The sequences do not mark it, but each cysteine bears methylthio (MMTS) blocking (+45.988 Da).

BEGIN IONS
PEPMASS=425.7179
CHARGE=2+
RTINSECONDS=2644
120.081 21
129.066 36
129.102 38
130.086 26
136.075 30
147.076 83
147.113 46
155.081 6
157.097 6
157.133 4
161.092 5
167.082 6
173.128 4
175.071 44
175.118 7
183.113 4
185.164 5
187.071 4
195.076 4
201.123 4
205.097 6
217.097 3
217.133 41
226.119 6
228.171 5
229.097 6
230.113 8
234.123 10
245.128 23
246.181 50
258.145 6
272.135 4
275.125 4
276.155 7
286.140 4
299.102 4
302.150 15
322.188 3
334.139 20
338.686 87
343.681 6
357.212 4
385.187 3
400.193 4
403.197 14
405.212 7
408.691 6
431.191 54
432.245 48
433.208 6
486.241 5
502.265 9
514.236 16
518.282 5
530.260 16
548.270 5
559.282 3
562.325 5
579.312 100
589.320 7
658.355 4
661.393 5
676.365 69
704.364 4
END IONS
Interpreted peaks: 147.11 -> y1+ +K, 246.18 -> y2+ +V, 432.25 -> y4+ +GE, 579.31 -> y5+ +F, 676.37 -> y6+ +P, 338.69 -> y6++, 175.07 -> b2+ +SS, 129.10 -> y1-H2O+, 130.09 -> y1-NH3+, 228.17 -> y2-H2O+, 357.21 -> y3-H2O+, 658.36 -> y6-H2O+, 147.08 -> a2+, 187.07 -> GE internal, 205.10 -> FG internal, 217.13 -> PF-CO internal, 245.13 -> PF internal, 286.14 -> GEV internal, 302.15 -> PFG internal, 334.14 -> FGE internal, 431.19 -> PFGE internal, 433.21 -> FGEV internal, 530.26 -> PFGEV internal, 120.08 -> F immonium
Best candidate: SSPFGEVK
Confidence in the match: 99%
Chemical formula: C38H59N9O13 | Precursor mass error: -2.3 ppm | Intensity explained: 74% | Observed mass: 849.421 Da

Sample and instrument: Material from Marchantia polymorpha was analysed. The proteins underwent trypsin digestion. Run on Orbitrap Exploris 480, fragmented with HCD.